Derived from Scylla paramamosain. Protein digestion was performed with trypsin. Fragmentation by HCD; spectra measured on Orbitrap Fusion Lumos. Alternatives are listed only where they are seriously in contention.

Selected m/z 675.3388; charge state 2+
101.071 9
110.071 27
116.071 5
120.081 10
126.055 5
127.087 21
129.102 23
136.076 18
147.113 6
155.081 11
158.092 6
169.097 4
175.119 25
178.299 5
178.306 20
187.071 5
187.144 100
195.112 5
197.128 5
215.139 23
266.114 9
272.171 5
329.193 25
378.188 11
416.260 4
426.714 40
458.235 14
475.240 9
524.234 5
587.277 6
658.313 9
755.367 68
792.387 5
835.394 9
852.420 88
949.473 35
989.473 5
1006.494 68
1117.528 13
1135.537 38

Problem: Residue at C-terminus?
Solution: It is arginine (R).

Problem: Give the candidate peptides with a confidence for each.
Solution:
  TLEGPPPAEEGPR (0.99)

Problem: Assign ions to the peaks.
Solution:
* 175.12 = y1 +R
* 272.17 = y2 +P
* 329.19 = y3 +G
* 458.24 = y4 +E
* 587.28 = y5 +E
* 658.31 = y6 +A
* 755.37 = y7 +P
* 378.19 = y7++
* 852.42 = y8 +P
* 426.71 = y8++
* 949.47 = y9 +P
* 475.24 = y9++
* 1006.49 = y10 +G
* 1135.54 = y11 +E
* 215.14 = b2 +TL
* 158.09 = y1-NH3
* 835.39 = y8-NH3
* 989.47 = y10-NH3
* 1117.53 = y11-H2O
* 197.13 = b2-H2O
* 187.14 = a2
* 127.09 = int. GP-CO
* 155.08 = int. GP
* 169.10 = int. PA
* 187.07 = int. EG
* 195.11 = int. PP
* 524.23 = int. PPAEE

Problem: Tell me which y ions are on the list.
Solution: y1, y2, y3, y4, y5, y6, y7, y8, y9, y10 and y11.

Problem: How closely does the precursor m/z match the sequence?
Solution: Error in ppm: +0.6 (calculated m/z 675.3384).

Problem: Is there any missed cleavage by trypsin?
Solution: No site was missed.

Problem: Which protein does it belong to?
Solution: Sm protein B (O3P69_005576, A0AAW0U874), residues 182 to 194.